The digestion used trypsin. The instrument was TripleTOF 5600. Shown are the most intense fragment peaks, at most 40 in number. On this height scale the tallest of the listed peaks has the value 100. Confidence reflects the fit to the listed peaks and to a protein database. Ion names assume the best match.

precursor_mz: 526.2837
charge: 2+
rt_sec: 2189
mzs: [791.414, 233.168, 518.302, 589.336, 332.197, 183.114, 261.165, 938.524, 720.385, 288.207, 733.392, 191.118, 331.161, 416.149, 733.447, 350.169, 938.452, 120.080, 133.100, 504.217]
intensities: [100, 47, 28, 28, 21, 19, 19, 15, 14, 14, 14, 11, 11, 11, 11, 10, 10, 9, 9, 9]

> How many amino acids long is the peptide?
9 residues.

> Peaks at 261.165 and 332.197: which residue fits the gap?
Peak-to-peak difference 71.032; matches alanine (A), residue mass 71.037.

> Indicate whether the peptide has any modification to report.
None to report.

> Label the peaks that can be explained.
288.207 -> y2; 518.302 -> y4; 589.336 -> y5; 720.385 -> y6; 791.414 -> y7; 261.165 -> b2; 332.197 -> b3; 233.168 -> a2; 120.080 -> imm. F

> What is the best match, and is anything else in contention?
{"LFAMATELR": "99%"}

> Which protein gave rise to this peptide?
3-phosphoshikimate 1-carboxyvinyltransferase (aroA, P0A6D4, Escherichia coli), residues 345 to 353.

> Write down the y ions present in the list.
y2, y4, y5, y6 and y7.

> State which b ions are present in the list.
b2 and b3.

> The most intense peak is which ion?
m/z: 791.414 | Ion: y7 | Description: the last 7 residues (AMATELR), charge 1+